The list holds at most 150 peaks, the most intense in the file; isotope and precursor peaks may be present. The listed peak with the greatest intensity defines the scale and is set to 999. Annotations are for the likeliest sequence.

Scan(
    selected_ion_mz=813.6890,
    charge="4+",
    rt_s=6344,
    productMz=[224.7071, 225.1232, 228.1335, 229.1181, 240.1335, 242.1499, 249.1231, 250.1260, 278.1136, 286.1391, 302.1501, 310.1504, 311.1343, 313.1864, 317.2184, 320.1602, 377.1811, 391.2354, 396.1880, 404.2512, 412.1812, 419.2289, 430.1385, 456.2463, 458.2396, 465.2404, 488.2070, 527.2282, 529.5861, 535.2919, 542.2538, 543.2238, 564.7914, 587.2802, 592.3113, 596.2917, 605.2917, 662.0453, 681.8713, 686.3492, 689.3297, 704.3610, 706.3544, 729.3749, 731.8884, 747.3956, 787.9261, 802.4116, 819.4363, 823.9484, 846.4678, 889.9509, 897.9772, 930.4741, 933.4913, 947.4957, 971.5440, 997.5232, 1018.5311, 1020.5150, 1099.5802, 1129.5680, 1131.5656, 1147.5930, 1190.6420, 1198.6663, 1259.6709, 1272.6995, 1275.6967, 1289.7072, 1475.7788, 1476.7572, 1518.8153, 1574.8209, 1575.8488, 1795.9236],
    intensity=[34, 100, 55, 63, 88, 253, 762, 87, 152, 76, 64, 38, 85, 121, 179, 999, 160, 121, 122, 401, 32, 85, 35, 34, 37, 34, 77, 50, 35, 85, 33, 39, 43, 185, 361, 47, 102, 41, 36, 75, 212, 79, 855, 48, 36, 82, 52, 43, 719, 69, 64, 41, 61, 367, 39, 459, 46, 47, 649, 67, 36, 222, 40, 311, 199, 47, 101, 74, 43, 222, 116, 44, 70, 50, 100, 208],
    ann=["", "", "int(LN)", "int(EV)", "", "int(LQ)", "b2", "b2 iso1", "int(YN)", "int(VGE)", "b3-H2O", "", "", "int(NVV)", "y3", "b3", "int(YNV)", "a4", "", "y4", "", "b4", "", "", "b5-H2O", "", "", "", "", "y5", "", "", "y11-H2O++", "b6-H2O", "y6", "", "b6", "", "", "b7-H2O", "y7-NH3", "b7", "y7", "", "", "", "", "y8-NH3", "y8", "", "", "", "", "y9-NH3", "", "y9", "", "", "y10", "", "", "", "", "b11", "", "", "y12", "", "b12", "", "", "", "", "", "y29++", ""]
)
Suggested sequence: TFAVGEVSDKLKEIYNVVLQAQLNGMSGIK - 0.99
Monoisotopic mass: 3250.7271 Da; Explained intensity: 74%; Bonds covered: 17 of 29; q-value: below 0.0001; Measured neutral mass: 3250.727 Da

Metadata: Sample origin: Priestia megaterium NBRC 15308 = ATCC 14581. Proteomic analysis of Priestia megaterium cells on a Q Exactive mass spectrometer. Sample conditions: strain: NBRC 15308 (ATCC 14581). Proteolysis: trypsin. Instrument used: Q Exactive.